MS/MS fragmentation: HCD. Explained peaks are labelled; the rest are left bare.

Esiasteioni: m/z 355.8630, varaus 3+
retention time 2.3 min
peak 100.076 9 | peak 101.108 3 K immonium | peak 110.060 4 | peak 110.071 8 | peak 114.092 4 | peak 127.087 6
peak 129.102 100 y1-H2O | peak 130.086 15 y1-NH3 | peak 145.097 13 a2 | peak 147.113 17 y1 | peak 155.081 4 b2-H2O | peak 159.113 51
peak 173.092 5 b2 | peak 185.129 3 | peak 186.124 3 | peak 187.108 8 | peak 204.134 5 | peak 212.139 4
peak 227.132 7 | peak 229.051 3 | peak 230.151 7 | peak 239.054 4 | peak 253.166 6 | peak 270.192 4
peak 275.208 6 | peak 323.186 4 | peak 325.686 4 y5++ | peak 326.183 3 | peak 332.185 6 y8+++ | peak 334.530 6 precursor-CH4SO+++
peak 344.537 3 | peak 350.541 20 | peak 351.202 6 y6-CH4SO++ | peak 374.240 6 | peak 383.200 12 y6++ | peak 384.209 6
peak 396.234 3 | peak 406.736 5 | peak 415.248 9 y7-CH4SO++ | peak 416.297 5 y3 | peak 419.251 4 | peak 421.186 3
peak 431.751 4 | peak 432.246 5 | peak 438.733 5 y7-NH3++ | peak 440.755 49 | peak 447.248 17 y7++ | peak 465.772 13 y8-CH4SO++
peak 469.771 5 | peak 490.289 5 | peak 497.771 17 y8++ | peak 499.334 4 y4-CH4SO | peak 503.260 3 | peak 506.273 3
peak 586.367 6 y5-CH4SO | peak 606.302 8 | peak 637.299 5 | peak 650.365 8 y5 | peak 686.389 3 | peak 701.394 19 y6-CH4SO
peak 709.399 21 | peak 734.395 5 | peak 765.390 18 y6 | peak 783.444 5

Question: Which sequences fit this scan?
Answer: ATKDSM(+15.99)IRK
Probability correct: 99%